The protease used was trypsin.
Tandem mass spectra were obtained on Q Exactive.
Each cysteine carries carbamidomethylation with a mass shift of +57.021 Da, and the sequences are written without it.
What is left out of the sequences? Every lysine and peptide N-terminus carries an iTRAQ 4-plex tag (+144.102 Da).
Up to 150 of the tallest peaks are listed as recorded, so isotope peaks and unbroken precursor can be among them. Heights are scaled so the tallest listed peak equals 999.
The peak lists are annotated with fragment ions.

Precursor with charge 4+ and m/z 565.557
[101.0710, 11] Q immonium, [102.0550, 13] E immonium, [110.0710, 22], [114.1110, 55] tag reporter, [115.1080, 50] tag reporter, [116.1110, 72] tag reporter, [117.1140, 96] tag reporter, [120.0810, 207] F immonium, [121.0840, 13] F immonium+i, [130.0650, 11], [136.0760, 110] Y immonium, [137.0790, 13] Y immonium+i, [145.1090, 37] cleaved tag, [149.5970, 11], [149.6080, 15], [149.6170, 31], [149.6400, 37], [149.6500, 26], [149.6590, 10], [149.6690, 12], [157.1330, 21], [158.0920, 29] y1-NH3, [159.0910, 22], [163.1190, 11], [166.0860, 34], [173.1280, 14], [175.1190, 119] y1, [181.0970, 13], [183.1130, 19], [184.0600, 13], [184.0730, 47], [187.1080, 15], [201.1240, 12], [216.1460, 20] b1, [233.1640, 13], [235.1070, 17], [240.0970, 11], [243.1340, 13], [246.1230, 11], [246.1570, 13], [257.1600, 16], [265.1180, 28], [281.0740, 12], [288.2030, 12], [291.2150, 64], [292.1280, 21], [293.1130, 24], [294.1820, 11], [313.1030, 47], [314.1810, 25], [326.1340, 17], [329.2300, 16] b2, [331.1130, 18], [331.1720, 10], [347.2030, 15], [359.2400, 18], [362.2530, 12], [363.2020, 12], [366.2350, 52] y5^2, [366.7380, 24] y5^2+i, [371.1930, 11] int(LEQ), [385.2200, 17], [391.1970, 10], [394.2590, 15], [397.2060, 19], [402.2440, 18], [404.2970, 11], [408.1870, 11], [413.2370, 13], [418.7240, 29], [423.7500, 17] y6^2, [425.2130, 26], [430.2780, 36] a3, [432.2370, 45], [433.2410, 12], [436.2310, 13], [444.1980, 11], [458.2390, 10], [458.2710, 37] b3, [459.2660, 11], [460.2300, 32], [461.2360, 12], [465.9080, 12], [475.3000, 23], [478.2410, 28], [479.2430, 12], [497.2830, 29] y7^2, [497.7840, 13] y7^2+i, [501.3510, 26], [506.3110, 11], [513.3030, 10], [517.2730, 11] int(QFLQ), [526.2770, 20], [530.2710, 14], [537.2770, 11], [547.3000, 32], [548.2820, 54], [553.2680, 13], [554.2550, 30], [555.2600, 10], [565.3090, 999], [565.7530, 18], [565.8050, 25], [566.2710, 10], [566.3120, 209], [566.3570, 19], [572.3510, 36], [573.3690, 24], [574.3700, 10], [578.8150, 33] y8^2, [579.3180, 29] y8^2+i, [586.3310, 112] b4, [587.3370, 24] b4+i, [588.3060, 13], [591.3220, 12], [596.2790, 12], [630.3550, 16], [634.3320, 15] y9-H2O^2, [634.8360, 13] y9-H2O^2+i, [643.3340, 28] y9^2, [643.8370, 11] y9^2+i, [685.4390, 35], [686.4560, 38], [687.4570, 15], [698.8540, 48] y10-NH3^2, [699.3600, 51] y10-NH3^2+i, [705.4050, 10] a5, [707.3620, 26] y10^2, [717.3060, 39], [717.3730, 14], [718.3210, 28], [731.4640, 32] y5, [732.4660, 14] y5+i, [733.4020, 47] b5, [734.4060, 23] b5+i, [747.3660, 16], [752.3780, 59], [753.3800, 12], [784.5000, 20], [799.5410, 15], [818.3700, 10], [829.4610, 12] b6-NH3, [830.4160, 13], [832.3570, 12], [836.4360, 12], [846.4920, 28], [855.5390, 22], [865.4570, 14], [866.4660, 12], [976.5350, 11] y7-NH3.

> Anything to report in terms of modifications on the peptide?
No.

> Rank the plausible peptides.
{"ALEQFLQEYFDGNLKR": 0.99}